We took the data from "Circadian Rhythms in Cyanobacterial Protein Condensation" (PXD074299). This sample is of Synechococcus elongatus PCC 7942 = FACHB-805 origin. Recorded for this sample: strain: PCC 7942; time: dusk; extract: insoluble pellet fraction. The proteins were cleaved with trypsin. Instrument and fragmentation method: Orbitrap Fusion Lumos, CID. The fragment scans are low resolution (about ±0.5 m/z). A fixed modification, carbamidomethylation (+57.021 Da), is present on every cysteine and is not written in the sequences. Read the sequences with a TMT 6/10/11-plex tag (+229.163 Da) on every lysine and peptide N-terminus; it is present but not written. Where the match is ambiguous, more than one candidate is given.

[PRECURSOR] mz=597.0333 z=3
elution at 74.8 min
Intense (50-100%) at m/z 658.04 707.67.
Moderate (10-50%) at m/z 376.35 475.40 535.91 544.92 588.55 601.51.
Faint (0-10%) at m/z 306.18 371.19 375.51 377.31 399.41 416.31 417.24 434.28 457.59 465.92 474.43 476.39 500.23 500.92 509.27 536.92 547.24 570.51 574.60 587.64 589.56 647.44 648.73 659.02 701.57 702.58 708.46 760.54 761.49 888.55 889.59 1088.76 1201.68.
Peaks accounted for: [(376.35, "y1"), (377.31, "y1 isotope"), (465.92, "b8++"), (475.40, "y2"), (476.39, "y2 isotope"), (500.23, "b9-H2O++"), (509.27, "b9++"), (535.91, "b10-H2O++"), (544.92, "b10++"), (588.55, "y3"), (589.56, "y3 isotope"), (601.51, "b11++"), (658.04, "b12++"), (701.57, "y4"), (702.58, "y4 isotope"), (707.67, "b13++"), (1201.68, "b11")]
Likeliest peptide: AAATISAN[Deamidated]SALIVK
Estimated probability: 85%
Alternative assignments: none of these, probability 15%
Error: +1.0 ppm
Intensity explained: 86%
Bonds covered: 6 of 13
Measured neutral mass: 1788.078 Da